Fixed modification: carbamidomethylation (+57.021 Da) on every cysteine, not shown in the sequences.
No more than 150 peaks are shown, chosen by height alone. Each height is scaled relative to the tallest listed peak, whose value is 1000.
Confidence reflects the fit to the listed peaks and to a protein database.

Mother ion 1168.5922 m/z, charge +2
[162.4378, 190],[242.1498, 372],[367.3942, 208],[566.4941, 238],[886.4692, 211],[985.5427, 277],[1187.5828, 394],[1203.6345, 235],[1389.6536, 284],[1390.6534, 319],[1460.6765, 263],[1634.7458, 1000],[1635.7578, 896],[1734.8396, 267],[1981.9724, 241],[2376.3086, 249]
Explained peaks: 886.4692 y(7), 985.5427 y(8) +V, 1187.5828 y(10) +SD, 1389.6536 y(12) +SD, 1460.6765 y(13) +A, 1634.7458 y(15) +SS, 1981.9724 y(18) +TFV, 242.1498 b(3) +GLA, 1390.6534 y(12) isotope, 1635.7578 y(15) isotope
Proposed peptide: GLAITFVSSASDSDVLNQVQER
Confidence in the match: 90%
Precursor mass error: +1.8 ppm; Backbone bonds with an ion: 8 of 21; Residues whose order the peaks leave open: G1-A3, T5-V7, S11-D12, S13-D14, L16-R22

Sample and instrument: The enzyme used for digestion was trypsin. Measured on Q Exactive.